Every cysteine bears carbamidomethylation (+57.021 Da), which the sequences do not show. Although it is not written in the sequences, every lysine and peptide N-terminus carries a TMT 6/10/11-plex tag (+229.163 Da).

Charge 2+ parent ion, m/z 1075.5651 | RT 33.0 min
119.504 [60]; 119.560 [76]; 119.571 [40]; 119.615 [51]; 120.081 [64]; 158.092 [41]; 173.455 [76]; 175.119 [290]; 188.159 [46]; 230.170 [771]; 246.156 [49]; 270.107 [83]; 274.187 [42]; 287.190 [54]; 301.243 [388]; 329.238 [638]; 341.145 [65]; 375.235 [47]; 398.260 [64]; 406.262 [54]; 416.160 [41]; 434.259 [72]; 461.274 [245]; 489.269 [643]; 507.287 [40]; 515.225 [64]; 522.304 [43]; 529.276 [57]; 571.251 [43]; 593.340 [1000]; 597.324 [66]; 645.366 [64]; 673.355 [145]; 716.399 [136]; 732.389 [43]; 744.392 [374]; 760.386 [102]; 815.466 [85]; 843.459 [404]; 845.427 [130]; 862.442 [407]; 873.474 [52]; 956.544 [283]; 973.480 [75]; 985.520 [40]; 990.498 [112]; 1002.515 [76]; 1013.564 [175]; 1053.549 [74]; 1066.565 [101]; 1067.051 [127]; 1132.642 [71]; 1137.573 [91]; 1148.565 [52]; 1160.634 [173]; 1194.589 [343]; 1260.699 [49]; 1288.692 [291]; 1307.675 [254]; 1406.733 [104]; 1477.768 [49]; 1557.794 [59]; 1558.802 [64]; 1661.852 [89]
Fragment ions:
ion	m/z
immonium F	120.081
y(1)-NH3	158.092
y(1)	175.119
intact tag	230.170
internal PGD	270.107
y(2)	274.187
a(1)	301.243
b(1)	329.238
internal PGDA	341.145
y(3)	375.235
internal CPSA	416.160
a(2)	461.274
b(2)	489.269
y(4)	522.304
y(5)	593.340
b(4)	673.355
a(5)	716.399
b(5)	744.392
a(6)	815.466
b(6)	843.459
y(8)	862.442
b(7)	956.544
y(9)-NH3	973.480
y(9)	990.498
b(8)	1013.564
prec-H2O++	1066.565
prec-NH3++	1067.051
a(9)	1132.642
y(10)	1137.573
b(9)	1160.634
y(11)	1194.589
a(10)	1260.699
b(10)	1288.692
y(12)	1307.675
y(13)	1406.733
y(14)	1477.768
b(13)	1557.794
b(13) M+1	1558.802
y(16)	1661.852
Candidate: VCPSAVLGFQPGDAFTVR
Match confidence: 0.99
Close rivals: none close
Modified residues: only the fixed ones | Precursor mass error: -1.7 ppm | Intensity explained: 85% | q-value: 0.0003 | Residues the ladder does not order: P3-S4, P11-D13

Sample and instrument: organism=Arabidopsis thaliana. The sample: material: seedling. Proteolytic enzyme: trypsin. Instrument: Q Exactive; fragmentation: HCD.